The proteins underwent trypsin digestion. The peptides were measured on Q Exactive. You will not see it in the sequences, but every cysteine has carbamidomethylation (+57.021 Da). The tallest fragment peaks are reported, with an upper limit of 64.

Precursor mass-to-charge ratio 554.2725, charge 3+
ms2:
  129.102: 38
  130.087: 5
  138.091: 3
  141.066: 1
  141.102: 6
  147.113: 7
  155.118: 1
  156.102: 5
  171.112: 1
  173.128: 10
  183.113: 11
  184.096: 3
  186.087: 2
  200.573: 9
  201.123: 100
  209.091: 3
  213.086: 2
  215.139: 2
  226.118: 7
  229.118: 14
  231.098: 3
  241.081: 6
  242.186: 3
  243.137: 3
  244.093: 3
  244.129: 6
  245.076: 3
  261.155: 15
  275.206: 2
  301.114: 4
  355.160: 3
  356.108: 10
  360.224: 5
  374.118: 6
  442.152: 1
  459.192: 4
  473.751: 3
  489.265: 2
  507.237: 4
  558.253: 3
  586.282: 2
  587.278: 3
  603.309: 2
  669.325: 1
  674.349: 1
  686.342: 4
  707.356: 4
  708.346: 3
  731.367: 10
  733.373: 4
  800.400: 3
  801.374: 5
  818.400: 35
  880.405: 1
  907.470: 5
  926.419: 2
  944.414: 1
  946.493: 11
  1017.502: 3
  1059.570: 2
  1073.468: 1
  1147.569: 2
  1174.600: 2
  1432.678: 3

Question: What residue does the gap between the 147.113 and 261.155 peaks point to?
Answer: The gap is 114.042, which matches asparagine (N), residue mass 114.043.

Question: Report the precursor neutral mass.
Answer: 1659.796 Da, which is the difference m/z − 1.00728 multiplied by 3.

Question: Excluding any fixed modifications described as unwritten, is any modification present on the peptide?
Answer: No reportable modification.

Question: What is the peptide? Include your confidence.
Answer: {"DLEEDLKSGANEVNK": 0.99}

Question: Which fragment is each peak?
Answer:
129.102 y1-H2O
130.087 y1-NH3
147.113 y1
186.087 int(AN)
201.123 a2
229.118 b2
242.186 int(LK)
244.093 int(NE)
244.129 y2-NH3
245.076 int(ED)
261.155 y2
356.108 int(EED-H2O)
360.224 y3
374.118 int(EED)
473.751 y9(2+)
489.265 y4
586.282 y5-NH3
603.309 y5
674.349 y6
731.367 y7
801.374 y8-NH3
818.400 y8
946.493 y9
1059.570 y10
1174.600 y11
1432.678 y13

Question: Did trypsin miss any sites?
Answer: 1, located after K7.

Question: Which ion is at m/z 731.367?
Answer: The peak at m/z 731.367 is assigned to y7, which represents the last 7 residues (GANEVNK), charge 1+.

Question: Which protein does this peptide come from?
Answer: Apolipophorins (LOC408961, A0A7M7SQ18), residues 685 to 699.